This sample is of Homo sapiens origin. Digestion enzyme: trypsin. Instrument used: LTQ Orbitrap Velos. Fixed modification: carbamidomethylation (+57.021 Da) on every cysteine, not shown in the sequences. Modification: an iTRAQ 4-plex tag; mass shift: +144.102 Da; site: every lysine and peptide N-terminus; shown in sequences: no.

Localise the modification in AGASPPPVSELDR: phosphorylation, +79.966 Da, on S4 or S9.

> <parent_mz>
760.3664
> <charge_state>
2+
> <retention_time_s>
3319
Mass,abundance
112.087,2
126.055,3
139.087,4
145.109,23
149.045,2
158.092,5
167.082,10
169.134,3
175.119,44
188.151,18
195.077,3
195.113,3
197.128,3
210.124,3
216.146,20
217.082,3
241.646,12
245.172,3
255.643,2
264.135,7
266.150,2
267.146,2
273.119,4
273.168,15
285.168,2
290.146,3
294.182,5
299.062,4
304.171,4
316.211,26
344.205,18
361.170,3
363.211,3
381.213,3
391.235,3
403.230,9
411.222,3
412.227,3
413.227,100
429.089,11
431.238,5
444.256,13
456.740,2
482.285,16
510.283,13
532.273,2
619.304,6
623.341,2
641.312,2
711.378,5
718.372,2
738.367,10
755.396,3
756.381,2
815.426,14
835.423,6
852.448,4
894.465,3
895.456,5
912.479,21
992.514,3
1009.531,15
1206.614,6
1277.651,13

The modification resides on S4; written in full, AGAS(+79.97)PPPVSELDR. Ion evidence (y7 at 815.426, y8 at 912.479 and y9 at 1009.531) fits S4, not S9.

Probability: 0.99
Labelled peaks: 112.087: imm R-NH3, 145.109: whole tag, 158.092: y1-NH3, 169.134: internal-PV-CO, 175.119: y1, 188.151: a1, 195.113: internal-PP, 197.128: internal-PV, 216.146: b1, 217.082: internal-SE, 245.172: a2, 273.119: y2-NH3, 273.168: b2, 290.146: y2, 294.182: internal-PPV, 316.211: a3, 344.205: b3, 381.213: internal-PPVS, 391.235: internal-PPPV, 403.230: y3, 413.227: b4-H3PO4, 456.740: y8++, 510.283: b5-H3PO4, 532.273: y4, 619.304: y5, 623.341: internal-PPVSEL, 641.312: internal-PVSELD, 711.378: prec-H3PO4++, 718.372: y6, 815.426: y7, 894.465: y8-H2O, 895.456: y8-NH3, 912.479: y8, 992.514: y9-NH3, 1009.531: y9, 1206.614: y12-H3PO4